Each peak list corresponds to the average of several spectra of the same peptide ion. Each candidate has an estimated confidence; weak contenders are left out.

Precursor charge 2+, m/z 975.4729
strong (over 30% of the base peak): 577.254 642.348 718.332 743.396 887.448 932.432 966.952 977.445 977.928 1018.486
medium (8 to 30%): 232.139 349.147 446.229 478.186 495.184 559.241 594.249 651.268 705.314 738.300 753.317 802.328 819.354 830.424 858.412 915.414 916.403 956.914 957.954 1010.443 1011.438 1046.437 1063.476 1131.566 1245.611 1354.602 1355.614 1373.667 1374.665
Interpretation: SFNEVQNLMGSTPVDVGR
ID confidence: secure
Competing matches: nothing close
Chemical formula: C82H132N24O29S
Ions assigned:
- 232.139: y2
- 349.147: b3
- 446.229: y4
- 478.186: b4
- 559.241: b5-H2O
- 577.254: b5
- 642.348: y6
- 705.314: b6
- 743.396: y7
- 802.328: b7-NH3
- 819.354: b7
- 830.424: y8
- 858.412: y16++
- 887.448: y9
- 915.414: b8-NH3
- 916.403: b8-NH3 13C
- 932.432: b8
- 966.952: precursor-NH3++
- 1018.486: y10
- 1063.476: b9
- 1131.566: y11
- 1245.611: y12
- 1373.667: y13
- 1374.665: y13 13C

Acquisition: Sample: Zea mays. Which fragmentation method? CID.